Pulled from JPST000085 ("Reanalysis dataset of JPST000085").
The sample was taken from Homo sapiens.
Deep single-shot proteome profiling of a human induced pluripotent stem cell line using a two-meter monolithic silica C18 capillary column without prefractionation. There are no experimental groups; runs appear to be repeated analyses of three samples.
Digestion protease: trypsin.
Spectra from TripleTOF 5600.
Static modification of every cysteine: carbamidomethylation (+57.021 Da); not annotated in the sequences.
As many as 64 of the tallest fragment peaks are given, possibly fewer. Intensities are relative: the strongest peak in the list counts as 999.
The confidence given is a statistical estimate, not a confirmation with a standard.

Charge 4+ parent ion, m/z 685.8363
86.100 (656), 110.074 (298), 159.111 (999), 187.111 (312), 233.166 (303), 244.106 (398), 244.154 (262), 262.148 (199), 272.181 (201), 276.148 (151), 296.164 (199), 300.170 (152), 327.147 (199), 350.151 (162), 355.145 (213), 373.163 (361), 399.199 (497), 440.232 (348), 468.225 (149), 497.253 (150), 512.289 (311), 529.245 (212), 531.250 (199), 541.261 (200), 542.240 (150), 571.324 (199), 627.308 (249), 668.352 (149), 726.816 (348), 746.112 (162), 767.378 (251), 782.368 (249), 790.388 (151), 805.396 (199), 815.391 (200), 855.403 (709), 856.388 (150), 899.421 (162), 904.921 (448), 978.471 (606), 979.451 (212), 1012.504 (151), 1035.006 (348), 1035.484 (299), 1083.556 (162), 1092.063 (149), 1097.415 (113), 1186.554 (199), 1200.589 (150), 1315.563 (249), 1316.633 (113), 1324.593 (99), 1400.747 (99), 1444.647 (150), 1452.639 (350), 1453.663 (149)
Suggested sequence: SVEGWILFVTGVHEEATEEDIHDK
ID confidence: 90%
Chemical formula: C122H182N30O42
Precursor mass error: +4.8 ppm
Share of listed intensity explained: 36%
Backbone bonds with an ion: 10 of 23
Source protein: RNA-binding protein 8A (RBM8A, Q9Y5S9)
Measured neutral mass: 2739.316 Da
Order taken from the database: S1-V2, E3-I6, V9-V12, A16-E19, H22-K24
Fragment assignments:
110.074  immonium H
159.111  a2
187.111  b2
399.199  y3
512.289  y4
529.245  y9²⁺
627.308  y5
726.816  y12²⁺
904.921  y16²⁺
978.471  y17²⁺
1035.006  y18²⁺
1315.563  y11
1452.639  y12